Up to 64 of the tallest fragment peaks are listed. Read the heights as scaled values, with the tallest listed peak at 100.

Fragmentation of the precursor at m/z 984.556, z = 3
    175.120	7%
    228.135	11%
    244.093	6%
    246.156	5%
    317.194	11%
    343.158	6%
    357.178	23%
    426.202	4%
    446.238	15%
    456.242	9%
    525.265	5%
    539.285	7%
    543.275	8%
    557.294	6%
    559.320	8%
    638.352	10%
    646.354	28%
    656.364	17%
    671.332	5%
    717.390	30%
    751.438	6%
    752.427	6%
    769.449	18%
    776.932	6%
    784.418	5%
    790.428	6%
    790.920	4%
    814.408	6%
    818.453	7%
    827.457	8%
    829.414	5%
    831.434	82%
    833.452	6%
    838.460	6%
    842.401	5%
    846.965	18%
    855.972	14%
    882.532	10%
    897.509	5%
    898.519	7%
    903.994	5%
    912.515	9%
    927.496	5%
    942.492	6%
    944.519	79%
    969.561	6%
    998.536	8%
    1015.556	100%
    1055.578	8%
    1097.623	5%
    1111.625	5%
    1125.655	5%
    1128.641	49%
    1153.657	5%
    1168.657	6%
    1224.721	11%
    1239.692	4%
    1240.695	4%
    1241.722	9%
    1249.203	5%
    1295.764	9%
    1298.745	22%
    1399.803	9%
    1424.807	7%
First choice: INEVTVLIKDVAEQTGLLALNASIEAAR
Confidence: secure
Mods: none
Calculated monoisotopic mass: 2950.6339 Da
Explained intensity: 86%
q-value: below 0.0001
Residues the ladder does not order: I1-N2, K9-D10
What each peak is: 1015.556 (y10) | 831.434 (y8) | 944.519 (y9) | 1128.641 (y11) | 717.390 (y7) | 646.354 (y6) | 357.178 (b3) | 1298.745 (y13) | 846.965 (b16-H2O^2) | 769.449 (b7) | 656.364 (b6) | 446.238 (y4) | 855.972 (b16^2) | 1224.721 (b11) | 317.194 (y3) | 228.135 (b2) | 638.352 (b6-H2O) | 882.532 (b8) | 912.515 (b17^2) | 456.242 (b4) | 1295.764 (b12) | 1399.803 (y14) | 1241.722 (y12) | 998.536 (y10-NH3) | 559.320 (y5) | 827.457 (b15^2) | 1424.807 (b13) | 539.285 (b5-H2O) | 818.453 (b15-H2O^2) | 175.120 (y1) | 776.932 (b14^2) | 557.294 (b5) | 752.427 (b7-NH3) | 244.093 (NE internal) | 751.438 (b7-H2O) | 814.408 (y8-NH3) | 246.156 (y2) | 1125.655 (b10) | 1111.625 (y11-NH3) | 927.496 (y9-NH3) | 1153.657 (b22^2) | 903.994 (b17-NH3^2) | 1239.692 (y24-H2O^2)

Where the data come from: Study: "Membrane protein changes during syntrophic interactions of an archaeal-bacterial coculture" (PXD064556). Species listed for the study: Nitratidesulfovibrio vulgaris str. Hildenborough and Methanococcus maripaludis S2. Conditions of this sample: treatment: monoculture; material: whole cells; medium: CCMA medium, anaerobic, 37 °C; time: stationary phase. The sample was digested using trypsin. For these measurements the instrument was Orbitrap Exploris 480 and fragmentation was done by HCD.